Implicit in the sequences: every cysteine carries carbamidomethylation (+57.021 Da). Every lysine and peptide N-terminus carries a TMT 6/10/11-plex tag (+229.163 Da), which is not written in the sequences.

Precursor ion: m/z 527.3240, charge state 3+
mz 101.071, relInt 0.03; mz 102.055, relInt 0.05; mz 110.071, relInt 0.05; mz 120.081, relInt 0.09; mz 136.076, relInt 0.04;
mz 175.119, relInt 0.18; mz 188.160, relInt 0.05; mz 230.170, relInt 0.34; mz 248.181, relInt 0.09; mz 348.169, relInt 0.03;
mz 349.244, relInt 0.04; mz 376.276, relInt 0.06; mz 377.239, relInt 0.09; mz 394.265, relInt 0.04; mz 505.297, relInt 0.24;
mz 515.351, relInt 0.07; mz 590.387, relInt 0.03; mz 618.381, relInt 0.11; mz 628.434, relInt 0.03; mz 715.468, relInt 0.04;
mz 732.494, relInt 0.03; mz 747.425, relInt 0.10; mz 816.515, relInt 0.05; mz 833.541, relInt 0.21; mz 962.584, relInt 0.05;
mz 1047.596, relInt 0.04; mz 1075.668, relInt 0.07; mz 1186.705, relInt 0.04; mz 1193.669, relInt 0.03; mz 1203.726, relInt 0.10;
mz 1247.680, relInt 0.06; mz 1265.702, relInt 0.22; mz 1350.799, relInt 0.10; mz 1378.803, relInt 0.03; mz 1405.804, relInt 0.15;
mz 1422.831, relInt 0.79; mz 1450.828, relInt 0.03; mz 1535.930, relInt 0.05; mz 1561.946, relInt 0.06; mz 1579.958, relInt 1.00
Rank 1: FQLETSLKR
Posterior probability: 99%
Mods: only the fixed ones; Molecular formula: C66[13C]8H124N16[15N]2O19; Theoretical neutral mass: 1578.9499 Da; Mass error: +0.2 ppm; Intensity explained: 61%; Measured neutral mass: 1578.950 Da; Residues the ladder does not order: S6-K8
Fragment ions: 175.119 y_1, 732.494 y_4, 833.541 y_5, 962.584 y_6, 1075.668 y_7, 1203.726 y_8, 377.239 b_1, 505.297 b_2, 618.381 b_3, 747.425 b_4, 515.351 y_2-NH3, 628.434 y_3-NH3, 715.468 y_4-NH3, 816.515 y_5-NH3, 1186.705 y_8-NH3, 349.244 a_1, 590.387 a_3, 1579.958 precursor, 101.071 Q immonium, 102.055 E immonium, 120.081 F immonium, 230.170 intact tag

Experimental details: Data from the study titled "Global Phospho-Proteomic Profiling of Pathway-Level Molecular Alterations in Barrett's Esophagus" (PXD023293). Source species: Homo sapiens. Recorded for this sample: material: esophageal biopsy; multiplexed: Barrett's esophagus, paired adjacent normal and non-Barrett's control biopsies. Enzyme used for proteolysis: trypsin. For these measurements the instrument was Q Exactive HF-X. The software merged each recognised isotope cluster into one peak at charge 1.